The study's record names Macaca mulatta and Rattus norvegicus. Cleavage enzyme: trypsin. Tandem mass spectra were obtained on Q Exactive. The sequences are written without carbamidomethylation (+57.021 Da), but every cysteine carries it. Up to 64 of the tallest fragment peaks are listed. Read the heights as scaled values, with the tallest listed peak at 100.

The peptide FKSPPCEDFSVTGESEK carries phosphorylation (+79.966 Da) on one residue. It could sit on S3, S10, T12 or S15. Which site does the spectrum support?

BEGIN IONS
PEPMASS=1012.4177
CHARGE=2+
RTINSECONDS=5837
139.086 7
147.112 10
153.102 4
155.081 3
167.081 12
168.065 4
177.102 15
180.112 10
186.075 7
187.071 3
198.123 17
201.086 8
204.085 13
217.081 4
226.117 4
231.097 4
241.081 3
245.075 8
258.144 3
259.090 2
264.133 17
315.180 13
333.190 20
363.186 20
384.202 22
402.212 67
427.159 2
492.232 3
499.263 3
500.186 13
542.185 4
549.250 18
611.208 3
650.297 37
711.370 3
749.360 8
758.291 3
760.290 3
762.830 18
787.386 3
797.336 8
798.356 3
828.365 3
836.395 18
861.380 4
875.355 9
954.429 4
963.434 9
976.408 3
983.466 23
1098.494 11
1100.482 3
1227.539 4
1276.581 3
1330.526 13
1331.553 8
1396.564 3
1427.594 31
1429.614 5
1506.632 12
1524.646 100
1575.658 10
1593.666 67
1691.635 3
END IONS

The evidence from y(8) at 836.395, y(9) at 983.466 and y(10) at 1098.494 fits S3 and not S10. On the basis of y(6) at 650.297, y(8) at 836.395 and y(9) at 983.466, the site that fits is S3, not T12. y(3) at 363.186, y(6) at 650.297 and y(9) at 983.466 will fit S3 but will not fit S15. Position of the modification: S3. Written out: FKS(ph)PPCEDFSVTGESEK.

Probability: 99%
Marked peaks: y(1) 147.112; y(2)-H2O 258.144; y(3) 363.186; y(4) 492.232; y(5) 549.250; y(6) 650.297; y(7) 749.360; b(13)-NH3++ 758.291; b(7)-H3PO4 828.365; y(8) 836.395; parent-H3PO4++ 963.434; y(9) 983.466; y(10) 1098.494; y(11) 1227.539